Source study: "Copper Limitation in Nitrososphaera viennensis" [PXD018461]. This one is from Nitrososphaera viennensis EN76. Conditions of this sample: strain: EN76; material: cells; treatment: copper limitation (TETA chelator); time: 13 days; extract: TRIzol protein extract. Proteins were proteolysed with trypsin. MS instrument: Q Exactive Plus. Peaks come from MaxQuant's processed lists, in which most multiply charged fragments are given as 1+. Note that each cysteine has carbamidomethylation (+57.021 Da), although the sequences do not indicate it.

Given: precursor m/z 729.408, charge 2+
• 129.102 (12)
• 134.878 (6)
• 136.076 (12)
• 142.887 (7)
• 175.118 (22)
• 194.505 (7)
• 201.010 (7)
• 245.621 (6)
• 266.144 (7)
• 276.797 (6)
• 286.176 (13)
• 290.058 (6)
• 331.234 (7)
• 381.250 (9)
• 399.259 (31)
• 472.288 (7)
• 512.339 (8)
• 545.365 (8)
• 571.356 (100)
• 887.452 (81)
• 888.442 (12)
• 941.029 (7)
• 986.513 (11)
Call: TRNVSTIDVPISR
Confidence: very likely
Modifications: none
Chemical formula: C61H108N20O21
Backbone bonds with an ion: 3 of 12
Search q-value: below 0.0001
Protein match: DNA/RNA-binding protein Alba (albA, A0A060HMU9)
Organism: Nitrososphaera viennensis
Fragment assignments: 175.12 [y1+], 472.29 [y4+], 571.36 [y5+], 887.45 [b8+], 986.51 [b9+]